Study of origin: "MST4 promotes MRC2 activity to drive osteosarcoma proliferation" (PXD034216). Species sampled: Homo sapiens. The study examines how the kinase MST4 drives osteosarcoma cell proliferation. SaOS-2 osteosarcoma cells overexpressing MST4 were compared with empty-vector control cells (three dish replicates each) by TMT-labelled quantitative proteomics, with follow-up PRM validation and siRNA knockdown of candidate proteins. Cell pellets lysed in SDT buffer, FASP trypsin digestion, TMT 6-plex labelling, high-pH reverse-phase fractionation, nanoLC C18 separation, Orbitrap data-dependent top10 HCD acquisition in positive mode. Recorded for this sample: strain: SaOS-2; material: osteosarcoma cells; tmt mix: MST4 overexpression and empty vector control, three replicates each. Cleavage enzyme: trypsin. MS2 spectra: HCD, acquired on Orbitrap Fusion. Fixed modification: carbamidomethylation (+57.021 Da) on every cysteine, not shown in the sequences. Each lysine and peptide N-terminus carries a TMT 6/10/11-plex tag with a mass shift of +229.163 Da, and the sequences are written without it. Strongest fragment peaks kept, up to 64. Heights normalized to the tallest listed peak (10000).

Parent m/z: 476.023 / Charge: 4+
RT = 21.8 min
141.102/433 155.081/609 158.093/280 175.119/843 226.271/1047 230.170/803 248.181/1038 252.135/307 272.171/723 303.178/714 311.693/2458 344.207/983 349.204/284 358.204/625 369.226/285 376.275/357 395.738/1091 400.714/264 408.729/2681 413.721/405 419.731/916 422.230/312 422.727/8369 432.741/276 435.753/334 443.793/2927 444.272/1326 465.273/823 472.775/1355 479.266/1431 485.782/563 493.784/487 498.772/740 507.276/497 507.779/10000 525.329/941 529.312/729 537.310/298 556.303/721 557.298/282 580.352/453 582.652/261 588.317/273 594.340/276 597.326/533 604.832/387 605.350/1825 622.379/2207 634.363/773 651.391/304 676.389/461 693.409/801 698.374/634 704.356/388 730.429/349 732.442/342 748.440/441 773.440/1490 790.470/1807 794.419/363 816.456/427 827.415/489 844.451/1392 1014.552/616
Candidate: RGGGGTELGPPAPPRPR
Probability correct: 0.99
Other contenders: none
Intensity explained: 73%; Bond coverage: 10 of 16; Protein's organism: Homo sapiens; Residues whose order the peaks leave open: R1-T6, P14-R15
Interpreted peaks:
141.102/433 [?] 155.081/609 [int(GP)] 158.093/280 [y1-17] 175.119/843 [y1] 226.271/1047 [?] 230.170/803 [intact tag] 248.181/1038 [?] 252.135/307 [int(GPP)] 272.171/723 [y2] 303.178/714 [y5-17^2] 311.693/2458 [y5^2] 344.207/983 [?] 349.204/284 [b6-18^2] 358.204/625 [b6^2] 369.226/285 [?] 376.275/357 [?] 395.738/1091 [y7^2] 400.714/264 [?] 408.729/2681 [?] 413.721/405 [b7-18^2] 419.731/916 [?] 422.230/312 [?] 422.727/8369 [b7^2] 432.741/276 [?] 435.753/334 [y8-17^2] 443.793/2927 [?] 444.272/1326 [y8^2] 465.273/823 [?] 472.775/1355 [y9^2] 479.266/1431 [b8^2] 485.782/563 [?] 493.784/487 [?] 498.772/740 [b9-18^2] 507.276/497 [?] 507.779/10000 [b9^2] 525.329/941 [y4] 529.312/729 [y10^2] 537.310/298 [?] 556.303/721 [b10^2] 557.298/282 [?] 580.352/453 [?] 582.652/261 [?] 588.317/273 [?] 594.340/276 [?] 597.326/533 [b5-17] 604.832/387 [b11^2] 605.350/1825 [y5-17] 622.379/2207 [y5] 634.363/773 [precursor^3] 651.391/304 [?] 676.389/461 [y6-17] 693.409/801 [y6] 698.374/634 [b6-17] 704.356/388 [?] 730.429/349 [?] 732.442/342 [?] 748.440/441 [?] 773.440/1490 [y7-17] 790.470/1807 [y7] 794.419/363 [?] 816.456/427 [a7] 827.415/489 [b7-17] 844.451/1392 [b7] 1014.552/616 [b9]